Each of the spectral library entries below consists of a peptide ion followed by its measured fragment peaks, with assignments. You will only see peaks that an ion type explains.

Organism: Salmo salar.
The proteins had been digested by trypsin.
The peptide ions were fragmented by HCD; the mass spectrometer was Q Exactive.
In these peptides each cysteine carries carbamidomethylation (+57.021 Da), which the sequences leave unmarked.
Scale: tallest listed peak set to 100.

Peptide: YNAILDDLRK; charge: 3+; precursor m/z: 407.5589
86.097/56 <imm L/I>, 129.102/9 <y1-H2O+>, 136.076/100 <imm Y>, 147.113/3 <y1+>,
157.133/17 <internal AI-CO>, 158.092/12 <internal NA-CO>, 185.128/5 <internal AI>, 186.087/11 <internal NA>,
208.652/3 <y3++>, 278.113/6 <b2+>, 299.170/6 <internal NAI>, 303.212/3 <y2+>,
349.151/2 <b3+>, 380.222/3 <y6++>, 416.297/22 <y3+>, 531.324/9 <y4+>,
646.350/14 <y5+>, 759.435/14 <y6+>, 872.510/3 <y7+>
Assignment confidence: very high, 99%

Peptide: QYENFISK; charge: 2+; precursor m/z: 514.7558
84.045/33 <imm E-H2O>, 84.082/70 <imm K-NH3>, 86.097/100 <imm L/I>, 101.072/19 <a1+>,
102.056/31 <imm E>, 120.081/48 <imm F>, 129.102/80 <y1-H2O+>, 130.086/19 <y1-NH3+>,
136.076/50 <imm Y>, 147.112/28 <y1+>, 201.123/8 <internal IS>, 216.134/8 <y2-H2O+>,
234.144/53 <y2+>, 244.093/8 <internal EN>, 262.118/5 <internal NF>, 274.118/6 <b2-H2O+>,
275.100/8 <b2-NH3+>, 347.227/16 <y3+>, 391.158/5 <internal ENF>, 494.298/7 <y4+>,
505.748/15 <precursor-H2O++>, 517.204/17 <b4-H2O+>, 664.271/22 <b5-H2O+>
Assignment confidence: very high, 98%

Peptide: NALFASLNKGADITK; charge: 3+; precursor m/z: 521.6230
120.081/100 <imm F>, 129.102/79 <y1-H2O+>, 130.086/23 <y1-NH3+>, 147.113/32 <y1+>,
158.092/69 <a2+>, 186.088/32 <b2+>, 191.117/20 <internal FA-CO>, 219.113/12 <internal FA>,
233.165/27 <internal LF-CO>, 248.160/34 <y2+>, 261.160/10 <internal LF>, 299.172/23 <b3+>,
515.280/7 <y10-NH3++>, 523.797/11 <y10++>, 559.309/9 <y11++>, 559.813/12 <y11++ isotope>,
604.332/28 <y6+>, 632.851/29 <y12++>, 732.419/9 <y7+>, 846.464/12 <y8+>,
959.554/7 <y9+>, 1117.626/7 <y11+>
Assignment confidence: very high, 99%

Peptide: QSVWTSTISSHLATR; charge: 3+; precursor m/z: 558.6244
159.092/85 <imm W>, 175.119/43 <y1+>, 297.155/11 <b3-H2O+>, 299.175/10 <y5++>,
347.205/12 <y3+>, 460.289/36 <y4+>, 536.793/15 <y10++>, 597.347/27 <y5+>,
684.380/28 <y6+>, 771.411/100 <y7+>, 884.492/32 <y8+>, 985.543/25 <y9+>,
1072.573/15 <y10+>
Assignment confidence: very high, 99%